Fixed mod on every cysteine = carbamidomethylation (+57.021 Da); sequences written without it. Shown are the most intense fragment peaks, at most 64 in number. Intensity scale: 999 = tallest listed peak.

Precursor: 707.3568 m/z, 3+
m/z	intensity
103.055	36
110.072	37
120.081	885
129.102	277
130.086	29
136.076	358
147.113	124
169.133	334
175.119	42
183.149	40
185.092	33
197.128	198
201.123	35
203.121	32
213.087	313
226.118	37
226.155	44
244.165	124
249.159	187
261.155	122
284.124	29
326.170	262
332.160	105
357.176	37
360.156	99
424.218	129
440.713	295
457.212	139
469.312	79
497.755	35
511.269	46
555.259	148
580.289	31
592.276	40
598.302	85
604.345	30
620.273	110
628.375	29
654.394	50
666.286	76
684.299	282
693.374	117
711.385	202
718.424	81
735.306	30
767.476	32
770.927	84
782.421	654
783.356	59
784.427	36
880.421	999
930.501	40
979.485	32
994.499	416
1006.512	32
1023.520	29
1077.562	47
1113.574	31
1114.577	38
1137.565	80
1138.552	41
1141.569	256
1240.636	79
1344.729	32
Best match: M[+15.9949]ILHSIAPDFVPVEMYNK
Reliability: very strong
Modified residues: oxidation on M1 | Formula: C97H150N22O27S2 | Precursor error: +0.2 ppm
Explained peaks:
ion	m/z
imm(H)	110.072
imm(F)	120.081
y1-H2O	129.102
y1-NH3	130.086
imm(Y)	136.076
y1	147.113
internal PD-CO	185.092
b2-CH4SO	197.128
internal SI	201.123
internal PD	213.087
y2	261.155
internal APD	284.124
internal PVE	326.170
internal PDF	360.156
y3	424.218
y7++	440.713
internal PVEM	457.212
b9++	497.755
b4	511.269
y4	555.259
b5-H2O	580.289
b5	598.302
internal PVEMY	620.273
y5-H2O	666.286
y5	684.299
b6-H2O	693.374
b6	711.385
b7-CH4SO	718.424
b7	782.421
y7	880.421
b9-CH4SO	930.501
y8	979.485
b9	994.499
a10	1113.574
a10 iso1	1114.577
b10	1141.569
b11	1240.636

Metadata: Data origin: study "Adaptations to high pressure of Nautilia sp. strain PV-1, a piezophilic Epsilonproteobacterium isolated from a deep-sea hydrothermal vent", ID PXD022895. The sample derives from Nautilia sp. PV-1. The sample: strain: PV-1; material: cells; genome: NZ_CP026530. Digestion was done with trypsin. Tandem mass spectra were obtained on Q Exactive HF.